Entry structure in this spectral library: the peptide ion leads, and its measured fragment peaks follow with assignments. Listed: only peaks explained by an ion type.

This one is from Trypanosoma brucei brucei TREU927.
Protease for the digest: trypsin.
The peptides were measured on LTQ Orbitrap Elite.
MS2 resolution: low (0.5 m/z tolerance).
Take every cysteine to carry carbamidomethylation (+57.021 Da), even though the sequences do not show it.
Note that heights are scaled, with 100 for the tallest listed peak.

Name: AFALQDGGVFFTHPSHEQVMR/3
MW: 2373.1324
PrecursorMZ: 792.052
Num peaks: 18
290.06 16 b3
375.19 5 a4
403.22 4 b4
611.59 6 y10(2+)
658.16 7 y17(3+)
685.00 8 y11(2+)
695.87 16 y18(3+)
696.54 5 b13(2+)
719.66 35 y19(3+)
758.64 16 y12(2+)
760.54 5 b8
808.25 4 y13(2+)
836.55 10 y14(2+)
865.13 56 y15(2+)
922.70 92 y16(2+)
986.71 100 y17(2+)
1043.30 37 y18(2+)
1078.82 50 y19(2+)
Confidence in the match: 0.99

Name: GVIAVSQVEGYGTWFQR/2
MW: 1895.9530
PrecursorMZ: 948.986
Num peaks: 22
440.34 8 b5
450.28 40 y3
636.34 26 y4
655.52 16 b7
737.50 30 y5
754.54 27 b8
776.44 9 y6-18
794.54 100 y6
883.58 35 b9
957.48 17 y7
996.46 10 y8-18
1014.53 64 y8
1085.64 11 b11-18
1103.60 60 b11
1125.61 13 y9-18
1143.65 51 y9
1160.69 12 b12
1242.66 21 y10
1261.80 17 b13
1439.80 11 y12-18
1447.85 14 b14
1457.83 25 y12
Confidence in the match: 0.99

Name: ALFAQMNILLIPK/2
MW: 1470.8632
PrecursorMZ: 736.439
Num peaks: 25
226.23 14 y2-18
244.13 76 y2
332.18 11 b3
357.21 43 y3
403.12 6 b4
470.27 27 y4
535.36 6 y9(2+)
583.47 23 y5
644.39 34 y11(2+)
662.33 13 b6
810.60 28 y7
872.34 11 b8-17
873.17 6 b8-17 iso1
889.61 14 b8
941.56 28 y8
942.64 6 y8 iso1
985.61 10 b9-17
1002.60 21 b9
1069.57 18 y9
1098.66 9 b10-17
1115.68 56 b10
1140.69 18 y10
1211.73 7 b11-17
1228.75 100 b11
1229.75 20 b11 iso1
Confidence in the match: 0.99